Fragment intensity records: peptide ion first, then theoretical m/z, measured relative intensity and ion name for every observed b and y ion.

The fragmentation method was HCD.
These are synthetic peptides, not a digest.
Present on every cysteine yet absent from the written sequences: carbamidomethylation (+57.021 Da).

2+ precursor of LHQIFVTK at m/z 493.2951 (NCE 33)
147.113 (0.460) y1
248.160 (0.560) y2
251.150 (0.980) b2
347.229 (0.210) y3
379.209 (0.430) b3
436.753 (1.000) y7 2+
492.293 (0.170) b4
494.297 (0.220) y4
607.381 (0.210) y5
639.361 (0.170) b5
735.440 (0.550) y6
738.430 (0.110) b6
872.499 (0.060) y7

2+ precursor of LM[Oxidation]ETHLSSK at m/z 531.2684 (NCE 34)
147.113 (1.000) y1
234.145 (0.796) y2
261.127 (0.226) b2
321.177 (0.398) y3
390.169 (0.043) b3
401.209 (0.043) y7 2+
434.261 (0.280) y4
474.726 (0.430) y8 2+
571.320 (0.312) y5
628.276 (0.172) b5
672.367 (0.430) y6
741.360 (0.086) b6
801.410 (0.903) y7
828.392 (0.086) b7
948.445 (0.269) y8

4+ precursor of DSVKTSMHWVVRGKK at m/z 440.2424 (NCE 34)
147.113 (0.830) y1
203.066 (0.440) b2
275.208 (0.050) y2
294.203 (0.030) y5 2+
332.229 (0.070) y3
337.207 (0.410) y8 3+
343.737 (0.210) y6 2+
380.887 (0.060) y9 3+
409.897 (0.070) y10 3+
436.777 (0.800) y7 2+
443.580 (0.280) y11 3+
443.708 (0.130) b8 2+
486.278 (0.380) y12 3+
488.330 (0.070) y4
495.254 (0.110) b13 3+
505.306 (0.790) y8 2+
519.301 (0.120) y13 3+
531.277 (0.090) b5
536.748 (0.030) b9 2+
537.952 (0.110) b14 3+
548.312 (0.100) y14 3+
570.827 (0.170) y9 2+
587.399 (0.380) y5
614.343 (0.290) y10 2+
618.309 (0.170) b6
664.866 (1.000) y11 2+
686.467 (0.400) y6
728.914 (0.190) y12 2+
749.350 (0.100) b7
872.547 (0.370) y7
886.409 (0.050) b8
1009.605 (0.040) y8

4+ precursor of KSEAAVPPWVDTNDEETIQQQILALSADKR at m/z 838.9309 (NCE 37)
175.119 (0.190) y1
216.134 (0.030) b2
293.663 (0.010) b6 2+
303.214 (0.590) y2
342.190 (0.170) b7 2+
345.177 (0.020) b3
380.719 (0.020) y7 2+
390.716 (0.030) b8 2+
416.214 (0.030) b4
418.241 (0.040) y3
437.261 (0.020) y8 2+
487.251 (0.160) b5
489.278 (0.070) y4
576.310 (0.260) y5
586.320 (1.000) b6
621.862 (0.020) y11 2+
683.372 (0.130) b7
685.891 (0.020) y12 2+
689.394 (0.210) y6
698.349 (0.020) b13 2+
742.433 (0.020) y13 2+
760.431 (0.310) y7
780.425 (0.020) b8
792.957 (0.040) y14 2+
796.406 (0.020) y21 3+
857.478 (0.030) y15 2+
873.515 (0.410) y8
922.000 (0.030) y16 2+
966.504 (0.210) b9
979.513 (0.030) y17 2+
986.599 (0.170) y9
1036.535 (0.020) y18 2+
1065.573 (0.030) b10
1087.058 (0.020) y19 2+
1114.658 (0.150) y10
1144.572 (0.020) y20 2+
1180.600 (0.020) b11
1242.716 (0.140) y11
1370.775 (0.150) y12
1483.859 (0.040) y13
1584.907 (0.030) y14

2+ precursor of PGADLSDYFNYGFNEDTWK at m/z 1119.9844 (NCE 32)
147.113 (0.110) y1
155.081 (0.220) b2
226.119 (0.240) b3
333.192 (0.190) y2
341.146 (1.000) b4
434.240 (0.190) y3
454.230 (0.160) b5
541.262 (0.120) b6
549.267 (0.170) y4
656.289 (0.370) b7
678.309 (0.050) y5
792.352 (0.220) y6
819.352 (0.100) b8
939.421 (0.140) y7
966.420 (0.040) b9
996.442 (0.430) y8
1080.463 (0.030) b10
1159.505 (0.210) y9
1243.527 (0.030) b11
1273.548 (0.200) y10
1420.617 (0.130) y11
1583.680 (0.050) y12